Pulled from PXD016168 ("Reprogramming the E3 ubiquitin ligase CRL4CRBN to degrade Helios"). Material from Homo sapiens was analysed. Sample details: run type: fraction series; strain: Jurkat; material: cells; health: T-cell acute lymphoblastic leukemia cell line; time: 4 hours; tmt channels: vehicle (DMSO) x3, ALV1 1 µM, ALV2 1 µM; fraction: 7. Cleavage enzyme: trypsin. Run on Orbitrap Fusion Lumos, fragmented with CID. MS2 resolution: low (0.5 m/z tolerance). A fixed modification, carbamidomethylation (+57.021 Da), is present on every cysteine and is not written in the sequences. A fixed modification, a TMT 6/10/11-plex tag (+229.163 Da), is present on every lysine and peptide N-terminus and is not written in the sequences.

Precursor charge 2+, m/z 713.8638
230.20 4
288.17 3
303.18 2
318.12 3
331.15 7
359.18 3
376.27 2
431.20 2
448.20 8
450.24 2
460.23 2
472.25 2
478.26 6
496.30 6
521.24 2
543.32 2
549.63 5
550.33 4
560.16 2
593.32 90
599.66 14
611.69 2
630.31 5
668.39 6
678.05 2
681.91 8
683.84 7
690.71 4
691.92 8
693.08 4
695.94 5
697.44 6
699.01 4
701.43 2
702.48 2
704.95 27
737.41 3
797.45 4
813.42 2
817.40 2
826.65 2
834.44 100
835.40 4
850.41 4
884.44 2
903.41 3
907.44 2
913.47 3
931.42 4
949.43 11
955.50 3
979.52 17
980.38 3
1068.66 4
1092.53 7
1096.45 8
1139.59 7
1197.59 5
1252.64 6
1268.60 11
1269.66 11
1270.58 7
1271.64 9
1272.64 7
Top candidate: TFN[Deamidated]GSIELCR
Reliability: very high
Other possibilities: none
Share of listed intensity explained: 62% | Bonds covered: 8 of 9 | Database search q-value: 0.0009 | Protein's organism: Homo sapiens | Neutral mass: 1425.713 Da
Labelled peaks: a1 = 303.18; y2-NH3 = 318.12; b1 = 331.15; y3-NH3 = 431.20; y3 = 448.20; a2 = 450.24; b2-H2O = 460.23; b2 = 478.26; y4-NH3 = 560.16; b3 = 593.32; precursor-H2O(2+) = 704.95; b5 = 737.41; y7-NH3 = 817.40; y7 = 834.44; y7+i = 835.40; b6 = 850.41; y8-H2O = 931.42; y8 = 949.43; b7 = 979.52; b7+i = 980.38; b8 = 1092.53; y9 = 1096.45; b9 = 1252.64